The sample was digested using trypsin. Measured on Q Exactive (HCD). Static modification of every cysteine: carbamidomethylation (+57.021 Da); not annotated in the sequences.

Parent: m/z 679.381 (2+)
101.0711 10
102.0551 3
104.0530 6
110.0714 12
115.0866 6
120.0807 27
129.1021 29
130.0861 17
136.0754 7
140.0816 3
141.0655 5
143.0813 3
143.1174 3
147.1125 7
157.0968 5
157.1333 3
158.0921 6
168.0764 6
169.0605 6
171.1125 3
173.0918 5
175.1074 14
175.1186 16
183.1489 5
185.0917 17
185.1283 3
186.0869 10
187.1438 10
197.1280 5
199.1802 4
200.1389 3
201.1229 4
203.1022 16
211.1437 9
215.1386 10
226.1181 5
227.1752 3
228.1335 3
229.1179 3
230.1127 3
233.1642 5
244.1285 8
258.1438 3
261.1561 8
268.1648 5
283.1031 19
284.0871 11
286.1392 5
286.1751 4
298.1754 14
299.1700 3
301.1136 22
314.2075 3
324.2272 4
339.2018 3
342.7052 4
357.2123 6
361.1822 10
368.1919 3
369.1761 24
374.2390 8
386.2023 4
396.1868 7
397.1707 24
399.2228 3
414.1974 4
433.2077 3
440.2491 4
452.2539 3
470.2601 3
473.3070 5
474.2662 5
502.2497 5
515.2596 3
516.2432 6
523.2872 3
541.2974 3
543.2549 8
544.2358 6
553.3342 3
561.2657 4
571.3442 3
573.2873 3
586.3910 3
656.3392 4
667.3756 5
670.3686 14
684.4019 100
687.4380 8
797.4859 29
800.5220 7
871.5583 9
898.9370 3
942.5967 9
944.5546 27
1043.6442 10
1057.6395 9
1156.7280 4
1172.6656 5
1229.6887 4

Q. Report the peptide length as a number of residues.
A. 12 residues long.

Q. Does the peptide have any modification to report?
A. No, none to report.

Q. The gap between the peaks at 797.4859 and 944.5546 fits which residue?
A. With a residue mass of 147.0684, phenylalanine (F) matches the gap of 147.0687.

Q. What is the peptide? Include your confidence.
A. QGDLFIPLIGER, probability 0.99

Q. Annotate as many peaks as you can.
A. 101.0711 -> a1, 102.0551 -> imm E, 120.0807 -> imm F, 143.1174 -> internal-IG-CO, 158.0921 -> a2, 168.0764 -> b2-H2O, 169.0605 -> b2-NH3, 171.1125 -> internal-IG, 175.1186 -> y1, 183.1489 -> internal-IP-CO, 186.0869 -> b2, 199.1802 -> internal-LI-CO, 201.1229 -> internal-DL-CO, 211.1437 -> internal-IP, 227.1752 -> internal-LI, 229.1179 -> internal-DL, 283.1031 -> b3-H2O, 284.0871 -> b3-NH3, 286.1392 -> internal-GDL, 301.1136 -> b3, 324.2272 -> internal-IPL, 342.7052 -> y6++, 361.1822 -> y3, 386.2023 -> a4, 396.1868 -> b4-H2O, 397.1707 -> b4-NH3, 414.1974 -> b4, 433.2077 -> internal-GDLF, 474.2662 -> y4, 543.2549 -> b5-H2O, 544.2358 -> b5-NH3, 561.2657 -> b5, 656.3392 -> b6-H2O, 667.3756 -> y6-NH3, 670.3686 -> precursor-H2O++, 684.4019 -> y6, 797.4859 -> y7, 944.5546 -> y8, 1057.6395 -> y9, 1172.6656 -> y10, 1229.6887 -> y11

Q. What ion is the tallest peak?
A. Peak at m/z 684.4019, assigned y6: the last 6 residues (PLIGER), charge 1+.

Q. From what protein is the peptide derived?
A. UDP-N-acetylmuramoyl-tripeptide--D-alanyl-D-alanine ligase (murF, A3DE30, Acetivibrio thermocellus), residues 38 to 49.

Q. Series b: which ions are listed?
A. b2, b3, b4 and b5.